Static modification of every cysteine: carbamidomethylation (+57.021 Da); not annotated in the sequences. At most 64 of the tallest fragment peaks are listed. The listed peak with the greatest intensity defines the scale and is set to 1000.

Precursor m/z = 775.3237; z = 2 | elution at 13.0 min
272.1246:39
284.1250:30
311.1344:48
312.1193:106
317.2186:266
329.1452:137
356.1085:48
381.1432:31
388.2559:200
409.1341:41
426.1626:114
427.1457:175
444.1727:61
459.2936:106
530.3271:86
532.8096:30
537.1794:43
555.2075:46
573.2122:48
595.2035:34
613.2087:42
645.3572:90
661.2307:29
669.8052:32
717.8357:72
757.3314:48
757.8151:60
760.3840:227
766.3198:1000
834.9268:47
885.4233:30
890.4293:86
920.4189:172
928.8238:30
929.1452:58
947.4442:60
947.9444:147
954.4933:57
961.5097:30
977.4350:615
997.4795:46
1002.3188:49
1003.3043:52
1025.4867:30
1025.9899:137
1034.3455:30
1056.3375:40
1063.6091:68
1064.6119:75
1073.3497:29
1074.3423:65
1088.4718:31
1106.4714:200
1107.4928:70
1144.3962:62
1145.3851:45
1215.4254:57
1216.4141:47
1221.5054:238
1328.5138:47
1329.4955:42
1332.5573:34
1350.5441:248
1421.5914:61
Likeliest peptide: QAEDEGCDDAAALGK
Posterior probability: 0.99
Modifications: only the fixed ones | Calculated monoisotopic mass: 1548.6362 Da | Bonds covered: 12 of 14 | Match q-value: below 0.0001 | Taxon: Myxococcus xanthus
Peak annotations:
311.1344,b3-H2O
312.1193,b3-NH3
317.2186,y3
329.1452,b3
388.2559,y4
426.1626,b4-H2O
427.1457,b4-NH3
444.1727,b4
459.2936,y5
530.3271,y6
555.2075,b5-H2O
573.2122,b5
613.2087,b6-NH3
645.3572,y7
760.3840,y8
766.3198,p-H2O 2+
920.4189,y9
977.4350,y10
1002.3188,b9-H2O
1003.3043,b9-NH3
1073.3497,b10-H2O
1074.3423,b10-NH3
1088.4718,y11-H2O
1106.4714,y11
1144.3962,b11-H2O
1215.4254,b12-H2O
1216.4141,b12-NH3
1221.5054,y12
1328.5138,b13-H2O
1329.4955,b13-NH3
1350.5441,y13
1421.5914,y14

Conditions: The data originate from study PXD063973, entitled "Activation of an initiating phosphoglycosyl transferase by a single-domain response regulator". Biological source: Myxococcus xanthus DK 1622. Sample details: strain: DK1622 background; material: cells. Protease used: trypsin. How were the spectra acquired? On Orbitrap Exploris 480, using HCD.